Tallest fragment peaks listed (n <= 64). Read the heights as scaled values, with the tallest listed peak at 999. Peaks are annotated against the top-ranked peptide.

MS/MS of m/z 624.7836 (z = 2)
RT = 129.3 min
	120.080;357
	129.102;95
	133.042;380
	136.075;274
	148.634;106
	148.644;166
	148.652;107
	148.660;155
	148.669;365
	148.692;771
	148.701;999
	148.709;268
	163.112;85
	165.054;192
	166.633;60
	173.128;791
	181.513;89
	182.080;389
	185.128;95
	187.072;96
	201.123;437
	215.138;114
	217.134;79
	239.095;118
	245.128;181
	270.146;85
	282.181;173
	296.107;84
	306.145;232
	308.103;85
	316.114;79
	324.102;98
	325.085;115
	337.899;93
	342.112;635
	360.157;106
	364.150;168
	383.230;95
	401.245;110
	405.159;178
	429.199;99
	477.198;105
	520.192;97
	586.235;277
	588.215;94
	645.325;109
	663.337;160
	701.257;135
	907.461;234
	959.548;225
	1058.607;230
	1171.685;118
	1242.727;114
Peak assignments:
ion	m/z
y(1)+	182.080
y(2)+	342.112
y(4)+	586.235
y(5)+	701.257
b(2)+	201.123
b(4)+	401.245
b(6)+	663.337
b(8)+	907.461
y(2)-H2O+	324.102
b(3)-H2O+	282.181
b(4)-H2O+	383.230
b(6)-H2O+	645.325
a(2)+	173.128
internal-FDP	360.157
internal-TFD	364.150
internal-PFC[Carbamidomethyl]	405.159
immonium F	120.080
immonium C(cam)	133.042
immonium Y	136.075
Top hit: ISVTFDPFC[Carbamidomethyl]Y
Confidence: 99%
Intensity explained: 46%
Backbone bonds with an ion: 6 of 9
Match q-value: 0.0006
From protein: Ubiquitin carboxyl-terminal hydrolase 15 (USP15, Q9Y4E8)
Location: 454-463
Taxon: Homo sapiens
Termini: one end was not made by the enzyme

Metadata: The specimen is from Homo sapiens. Recorded for this sample: strain: HEK293T; material: cells; genotype: overexpression of FLAG-tagged LARS; extract: anti-FLAG affinity purification, in-gel digest of LARS band. Digestion: trypsin. Instrument used: Orbitrap Eclipse.